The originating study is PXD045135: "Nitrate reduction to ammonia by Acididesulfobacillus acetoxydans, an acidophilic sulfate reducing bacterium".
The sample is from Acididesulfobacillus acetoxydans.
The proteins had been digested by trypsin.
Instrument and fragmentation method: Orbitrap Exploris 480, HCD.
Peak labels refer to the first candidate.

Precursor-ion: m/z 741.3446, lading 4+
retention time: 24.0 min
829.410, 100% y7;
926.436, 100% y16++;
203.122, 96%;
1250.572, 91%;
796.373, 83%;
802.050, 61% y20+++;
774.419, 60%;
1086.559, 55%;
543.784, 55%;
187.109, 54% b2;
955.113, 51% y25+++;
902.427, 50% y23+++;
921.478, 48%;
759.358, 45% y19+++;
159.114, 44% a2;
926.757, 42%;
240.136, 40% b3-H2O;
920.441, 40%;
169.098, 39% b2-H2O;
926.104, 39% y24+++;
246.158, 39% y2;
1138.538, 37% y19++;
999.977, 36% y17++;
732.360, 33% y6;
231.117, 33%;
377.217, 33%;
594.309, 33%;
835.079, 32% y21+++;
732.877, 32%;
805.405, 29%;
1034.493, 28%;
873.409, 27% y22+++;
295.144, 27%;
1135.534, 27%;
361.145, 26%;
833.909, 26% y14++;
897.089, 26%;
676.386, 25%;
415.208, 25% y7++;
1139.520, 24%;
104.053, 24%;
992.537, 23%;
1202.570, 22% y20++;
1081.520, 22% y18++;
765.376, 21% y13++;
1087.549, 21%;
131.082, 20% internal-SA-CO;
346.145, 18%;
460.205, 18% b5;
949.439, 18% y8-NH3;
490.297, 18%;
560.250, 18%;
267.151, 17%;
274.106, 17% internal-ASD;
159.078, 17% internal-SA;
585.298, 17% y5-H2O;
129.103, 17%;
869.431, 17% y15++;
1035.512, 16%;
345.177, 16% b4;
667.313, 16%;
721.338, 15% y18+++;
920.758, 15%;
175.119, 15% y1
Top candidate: VSASDVQNYFNAHKSQYGHPEEVEAR - 90%
Mods: none; Theoretical neutral mass: 2961.3642 Da; Matched intensity: 50%; Bond coverage: 17 of 25; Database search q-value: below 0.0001; Order not shown by the fragments: K14-H19, E21-E24
Likely interfering peptide: MVDTNDEWITTR, 2+, precursor 740.84. Ions: 231.12 (b2), 346.15 (b3), 377.22 (y3), 676.39 (y5), 1034.49 (y8), 1250.57 (y10)